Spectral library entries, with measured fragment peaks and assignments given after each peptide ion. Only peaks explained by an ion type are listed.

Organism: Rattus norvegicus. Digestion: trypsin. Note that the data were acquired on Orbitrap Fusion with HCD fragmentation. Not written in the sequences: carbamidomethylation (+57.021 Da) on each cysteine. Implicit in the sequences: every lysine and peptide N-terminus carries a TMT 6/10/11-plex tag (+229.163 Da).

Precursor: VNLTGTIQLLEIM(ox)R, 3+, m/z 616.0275
<peaks>
158.092:15 y(1)-NH3
175.119:35 y(1)
187.144:8 int(LT-CO)
197.128:18 int(LT-H2O)
214.155:10 int(IQ-CO)
215.139:13 int(LT)
230.170:52 tag ion
242.150:14 int(IQ)
243.134:21 int(LE)
258.156:11 y(2)-CH4SO
301.244:12 a(1)
322.155:7 y(2)
329.239:25 b(1)
338.208:8 int(LLE-H2O)
356.219:11 int(LLE)
371.240:35 y(3)-CH4SO
435.239:20 y(3)
443.282:78 b(2)
450.752:7 y(7)-H2O 2+
500.283:68 y(4)-CH4SO
528.371:32 a(3)
556.367:96 b(3)
564.281:32 y(4)
613.367:99 y(5)-CH4SO
657.414:59 b(4)
677.365:46 y(5)
696.425:10 b(5)-H2O
714.435:77 b(5)
726.451:89 y(6)-CH4SO
787.488:34 a(6)
790.449:21 y(6)
797.473:92 b(6)-H2O
815.484:100 b(6)
854.510:75 y(7)-CH4SO
900.573:11 a(7)
910.559:13 b(7)-H2O
918.507:11 y(7)
928.567:23 b(7)
967.593:8 y(8)-CH4SO
1056.627:21 b(8)
</peaks>
Probability correct: 99%

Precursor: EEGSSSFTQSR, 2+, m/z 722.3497
<peaks>
120.081:46 immonium F
158.092:28 y(1)-NH3
175.119:64 y(1)
230.113:13 int(TQ)
230.170:100 tag ion
245.124:13 y(2)-NH3
262.151:13 y(2)
331.218:35 a(1)
359.213:52 b(1)
373.184:9 y(3)-NH3
390.210:9 y(3)
460.261:19 a(2)
474.231:7 y(4)-NH3
488.256:34 b(2)
491.257:9 y(4)
545.277:18 b(3)
604.316:12 a(4)
632.310:27 b(4)
638.326:7 y(5)
691.346:16 a(5)
701.332:18 b(5)-H2O
713.345:20 precursor-H2O 2+
719.342:34 b(5)
725.359:10 y(6)
778.379:26 a(6)
788.364:41 b(6)-H2O
806.374:56 b(6)
812.390:9 y(7)
899.423:7 y(8)
925.448:23 a(7)
935.433:12 b(7)-H2O
938.433:7 y(9)-H2O
953.442:24 b(7)
956.443:37 y(9)
1036.480:12 b(8)-H2O
1054.490:18 b(8)
1067.475:8 y(10)-H2O
1085.486:31 y(10)
</peaks>
Probability correct: 99%

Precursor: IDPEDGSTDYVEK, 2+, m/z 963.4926
<peaks>
136.076:4 immonium Y
185.092:2 int(DP-CO)
199.107:5 int(PE-CO)
213.087:2 int(DP)
227.102:3 int(PE)
230.170:100 tag ion
315.259:22 a(1)
342.130:6 int(DPE)
343.254:13 b(1)
376.276:19 y(1)
457.156:3 int(DPED)
458.281:56 b(2)
487.308:2 y(2)-H2O
505.318:11 y(2)
555.333:2 b(3)
604.386:5 y(3)
656.379:1 a(4)
684.378:2 b(4)
767.449:7 y(4)
799.401:7 b(5)
882.478:2 y(5)
943.454:2 b(7)
1127.574:2 y(8)
1159.528:4 b(9)
1160.531:5 b(9) 13C
</peaks>
Probability correct: 99%